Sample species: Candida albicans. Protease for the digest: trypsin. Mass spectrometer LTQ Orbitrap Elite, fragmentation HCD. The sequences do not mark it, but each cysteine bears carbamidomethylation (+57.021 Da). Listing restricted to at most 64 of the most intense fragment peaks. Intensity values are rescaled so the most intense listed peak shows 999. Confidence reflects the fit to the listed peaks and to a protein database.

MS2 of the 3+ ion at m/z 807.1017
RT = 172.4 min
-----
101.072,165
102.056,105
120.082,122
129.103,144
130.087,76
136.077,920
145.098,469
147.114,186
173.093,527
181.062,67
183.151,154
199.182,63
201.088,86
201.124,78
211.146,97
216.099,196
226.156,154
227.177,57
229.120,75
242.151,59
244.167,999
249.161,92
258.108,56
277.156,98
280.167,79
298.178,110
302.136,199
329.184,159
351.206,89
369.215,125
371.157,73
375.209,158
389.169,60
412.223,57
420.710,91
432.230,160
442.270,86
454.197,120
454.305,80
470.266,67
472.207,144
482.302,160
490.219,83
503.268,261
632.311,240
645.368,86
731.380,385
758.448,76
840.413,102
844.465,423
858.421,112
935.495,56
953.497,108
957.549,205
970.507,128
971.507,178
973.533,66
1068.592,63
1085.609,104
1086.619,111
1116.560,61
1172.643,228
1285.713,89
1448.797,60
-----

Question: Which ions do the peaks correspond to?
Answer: 147.11 -> y1+ +K, 244.17 -> y2+ +P, 375.21 -> y3+ +M, 432.23 -> y4+ +G, 503.27 -> y5+ +A, 632.31 -> y6+ +E, 731.38 -> y7+ +V, 844.47 -> y8+ +L, 957.55 -> y9+ +L, 1085.61 -> y10+ +Q, 1172.64 -> y11+ +S, 1448.80 -> y13+ +YL, 173.09 -> b2+ +TA, 302.14 -> b3+ +E, 389.17 -> b4+ +S, 490.22 -> b5+ +T, 858.42 -> b9+, 971.51 -> b10+ +L, 129.10 -> y1-H2O+, 130.09 -> y1-NH3+, 226.16 -> y2-H2O+, 371.16 -> b4-H2O+, 472.21 -> b5-H2O+, 840.41 -> b9-H2O+, 953.50 -> b10-H2O+, 1116.56 -> b11-H2O+, 145.10 -> a2+, 183.15 -> PL-CO internal, 199.18 -> LL-CO internal, 201.09 -> AE internal, 201.12 -> LS internal, 211.15 -> PL internal, 216.10 -> SQ internal, 227.18 -> LL internal, 229.12 -> VE internal, 242.15 -> QL internal, 249.16 -> LY-CO internal, 258.11 -> EAG internal, 277.16 -> LY internal, 280.17 -> PLS-H2O internal, 298.18 -> PLS internal, 329.18 -> LSQ internal, 369.22 -> PLSA internal, 442.27 -> LSQL internal, 454.31 -> QLLV internal, 482.30 -> PLSAL internal, 645.37 -> PLSALY internal, 101.07 -> immonium Q, 102.06 -> immonium E, 136.08 -> immonium Y, 1086.62 -> y10+ 13C

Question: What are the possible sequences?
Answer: {"TAESTPLSALYLSQLLVEAGMPK": "very high"}